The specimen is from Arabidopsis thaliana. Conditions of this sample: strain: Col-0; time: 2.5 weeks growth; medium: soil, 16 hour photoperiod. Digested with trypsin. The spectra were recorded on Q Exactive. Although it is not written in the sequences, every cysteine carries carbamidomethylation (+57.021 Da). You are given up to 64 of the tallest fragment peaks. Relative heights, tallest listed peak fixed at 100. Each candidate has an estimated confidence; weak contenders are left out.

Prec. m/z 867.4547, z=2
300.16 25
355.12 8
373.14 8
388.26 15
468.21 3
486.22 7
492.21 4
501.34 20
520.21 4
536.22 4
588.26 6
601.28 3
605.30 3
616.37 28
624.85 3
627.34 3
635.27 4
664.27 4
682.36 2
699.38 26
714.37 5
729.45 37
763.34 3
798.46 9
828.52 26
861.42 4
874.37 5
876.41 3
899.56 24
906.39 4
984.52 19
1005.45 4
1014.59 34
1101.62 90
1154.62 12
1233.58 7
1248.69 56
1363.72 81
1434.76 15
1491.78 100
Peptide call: IEGADFSDAVIDLLQK
How sure: confident, 99%
Could also be: none found
Elemental formula: C77H124N18O27; Mass error: +3.8 ppm; Matched intensity: 82%
Fragment ions: b3 = 300.16, int. EGAD = 373.14, y3 = 388.26, b5-H2O = 468.21, b5 = 486.22, y4 = 501.34, y5 = 616.37, y11^2 = 624.85, y12^2 = 682.36, y6 = 729.45, y7 = 828.52, y8 = 899.56, b9 = 906.39, b10 = 1005.45, y9 = 1014.59, y10 = 1101.62, b12 = 1233.58, y11 = 1248.69, y12 = 1363.72, y13 = 1434.76, y14 = 1491.78